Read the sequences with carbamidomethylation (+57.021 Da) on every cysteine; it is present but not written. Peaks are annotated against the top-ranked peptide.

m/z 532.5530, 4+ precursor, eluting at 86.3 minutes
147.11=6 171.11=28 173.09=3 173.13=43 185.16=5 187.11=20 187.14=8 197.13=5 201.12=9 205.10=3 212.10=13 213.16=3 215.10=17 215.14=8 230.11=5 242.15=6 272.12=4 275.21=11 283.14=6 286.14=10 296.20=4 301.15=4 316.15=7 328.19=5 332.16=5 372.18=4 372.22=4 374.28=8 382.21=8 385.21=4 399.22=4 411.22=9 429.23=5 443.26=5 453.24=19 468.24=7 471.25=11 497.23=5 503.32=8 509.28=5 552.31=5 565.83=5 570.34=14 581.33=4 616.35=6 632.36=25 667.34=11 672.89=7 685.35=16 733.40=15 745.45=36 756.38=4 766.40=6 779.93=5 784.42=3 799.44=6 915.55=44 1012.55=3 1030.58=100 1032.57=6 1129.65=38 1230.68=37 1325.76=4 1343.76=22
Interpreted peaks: 147.11 (y1); 275.21 (y2); 374.28 (y3); 503.32 (y4); 632.36 (y5); 745.45 (y6); 915.55 (y8); 1030.58 (y9); 1129.65 (y10); 1230.68 (y11); 1343.76 (y12); 171.11 (b2); 242.15 (b3); 471.25 (b6); 685.35 (b8); 784.42 (b9); 1325.76 (y12-H2O); 382.21 (b5-H2O); 453.24 (b6-H2O); 552.31 (b7-H2O); 667.34 (b8-H2O); 766.40 (b9-H2O); 173.09 (internal TA); 173.13 (internal TV-CO); 185.16 (internal VL-CO); 187.11 (internal VD-CO); 187.14 (internal LT-CO); 197.13 (internal LT-H2O); 201.12 (internal TV); 212.10 (internal AGT-H2O); 213.16 (internal VL); 215.10 (internal VD); 215.14 (internal LT); 230.11 (internal AGT); 272.12 (internal VDG); 286.14 (internal AVD); 301.15 (internal AGTA); 316.15 (internal TVD); 328.19 (internal DVL); 372.18 (internal LEE); 385.21 (internal AVDV); 399.22 (internal DGLL); 429.23 (internal DVLT)
Peptide matches: {"GLAGTAVDVLTVDGLLEEVKK": 0.99}
Mods: none | Molecular formula: C94H163N23O32 | Monoisotopic mass: 2126.1835 Da | Matched intensity: 83% | Backbone bonds with an ion: 15 of 20 | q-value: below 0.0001 | From protein: Peptidase M20 domain-containing protein 2 (SMACR_07765, A0A8S8ZP68) | Protein positions: 431-451 | Protein's organism: Sordaria macrospora | Neutral mass: 2126.183 Da

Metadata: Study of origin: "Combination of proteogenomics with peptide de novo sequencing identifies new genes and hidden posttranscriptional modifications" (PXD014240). Sample organism: Sordaria macrospora. The sample was digested using trypsin.